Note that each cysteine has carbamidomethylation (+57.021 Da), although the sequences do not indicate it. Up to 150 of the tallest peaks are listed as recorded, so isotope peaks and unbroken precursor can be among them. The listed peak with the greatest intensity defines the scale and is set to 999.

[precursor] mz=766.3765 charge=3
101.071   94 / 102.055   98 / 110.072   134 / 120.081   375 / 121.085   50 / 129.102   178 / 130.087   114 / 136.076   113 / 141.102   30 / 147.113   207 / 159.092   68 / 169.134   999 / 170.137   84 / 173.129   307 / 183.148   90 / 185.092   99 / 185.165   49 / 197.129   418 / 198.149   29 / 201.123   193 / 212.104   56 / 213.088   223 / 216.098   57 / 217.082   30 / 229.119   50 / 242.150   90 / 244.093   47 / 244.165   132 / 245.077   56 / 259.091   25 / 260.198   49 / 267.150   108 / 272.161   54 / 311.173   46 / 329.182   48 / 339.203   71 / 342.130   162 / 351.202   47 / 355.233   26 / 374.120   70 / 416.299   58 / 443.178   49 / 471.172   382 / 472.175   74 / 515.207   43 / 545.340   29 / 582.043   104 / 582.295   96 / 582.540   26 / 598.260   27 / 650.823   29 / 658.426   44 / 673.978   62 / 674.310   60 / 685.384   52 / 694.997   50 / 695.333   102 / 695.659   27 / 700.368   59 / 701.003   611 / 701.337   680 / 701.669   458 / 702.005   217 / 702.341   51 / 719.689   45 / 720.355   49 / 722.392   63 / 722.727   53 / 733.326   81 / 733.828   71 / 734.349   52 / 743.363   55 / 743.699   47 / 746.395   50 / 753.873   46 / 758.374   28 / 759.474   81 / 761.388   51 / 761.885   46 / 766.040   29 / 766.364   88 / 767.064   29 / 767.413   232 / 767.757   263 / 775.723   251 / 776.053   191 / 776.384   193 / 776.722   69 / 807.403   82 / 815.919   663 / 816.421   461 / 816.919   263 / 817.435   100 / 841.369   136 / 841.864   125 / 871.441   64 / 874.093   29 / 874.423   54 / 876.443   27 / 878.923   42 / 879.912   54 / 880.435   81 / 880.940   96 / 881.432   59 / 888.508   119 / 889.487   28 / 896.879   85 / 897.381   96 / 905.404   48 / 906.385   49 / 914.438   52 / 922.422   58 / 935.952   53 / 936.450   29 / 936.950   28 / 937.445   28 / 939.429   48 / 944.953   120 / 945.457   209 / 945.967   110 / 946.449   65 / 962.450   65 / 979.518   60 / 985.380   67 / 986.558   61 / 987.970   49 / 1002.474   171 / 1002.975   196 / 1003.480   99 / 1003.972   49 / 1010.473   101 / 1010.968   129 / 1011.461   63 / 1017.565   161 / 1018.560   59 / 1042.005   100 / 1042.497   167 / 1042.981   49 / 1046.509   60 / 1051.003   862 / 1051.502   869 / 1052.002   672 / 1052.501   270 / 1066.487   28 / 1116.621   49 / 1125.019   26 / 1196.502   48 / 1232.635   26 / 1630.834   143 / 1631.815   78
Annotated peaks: 147.113 [y(1)], 260.198 [y(2)], 416.299 [y(3)], 545.340 [y(4)], 658.426 [y(5)], 759.474 [y(6)], 888.508 [y(7)], 1017.565 [y(8)], 1116.621 [y(9)], 1630.834 [y(14)], 815.919 [y(14)^2], 880.435 [y(15)^2], 944.953 [y(16)^2], 1002.474 [y(17)^2], 1051.003 [y(18)^2], 701.003 [y(18)^3], 197.129 [b(2)], 129.102 [y(1)-H2O], 130.087 [y(1)-NH3], 807.403 [y(14)-NH3^2], 871.441 [y(15)-H2O^2], 935.952 [y(16)-H2O^2], 1042.005 [y(18)-H2O^2], 1042.497 [y(18)-NH3^2], 1010.473 [b(18)-H2O^2], 169.134 [a(2)], 185.092 [int PD-CO], 201.123 [int VE-CO], 212.104 [int PN], 213.088 [int PD], 217.082 [int TD], 229.119 [int VE], 245.077 [int DE], 259.091 [int EE], 342.130 [int PDE], 374.120 [int DEE], 471.172 [int PDEE], 515.207 [int PNSTD], 102.055 [immonium E], 170.137 [a(2) isotope], 472.175 [int PDEE isotope], 701.337 [y(18)^3 isotope], 701.669 [y(18)^3 2nd isotope], 702.005 [y(18)^3 3rd isotope], 816.421 [y(14)^2 isotope], 816.919 [y(14)^2 2nd isotope], 880.940 [y(15)^2 isotope], 936.450 [y(16)-H2O^2 isotope], 936.950 [y(16)-H2O^2 2nd isotope], 937.445 [y(16)-H2O^2 3rd isotope], 945.457 [y(16)^2 isotope], 1002.975 [y(17)^2 isotope], 1003.480 [y(17)^2 2nd isotope], 1010.968 [b(18)-H2O^2 isotope], 1018.560 [y(8) isotope], 1051.502 [y(18)^2 isotope], 1052.002 [y(18)^2 2nd isotope], 1052.501 [y(18)^2 3rd isotope]
Match: PVPDEEPNSTDVEETLERIK, 99%
Chemical formula: C97H157N25O39 | Calculated mass: 2296.1071 Da | Cleavages seen: 14 of 19 | Organism: Homo sapiens | Neutral mass: 2296.108 Da | Residues the ladder does not order: P1-V2, P7-D11

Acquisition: The specimen is from Homo sapiens. The sample: method: Q Exactive, LC-MS/MS. Proteins were cut into peptides with trypsin. Frag. method: HCD.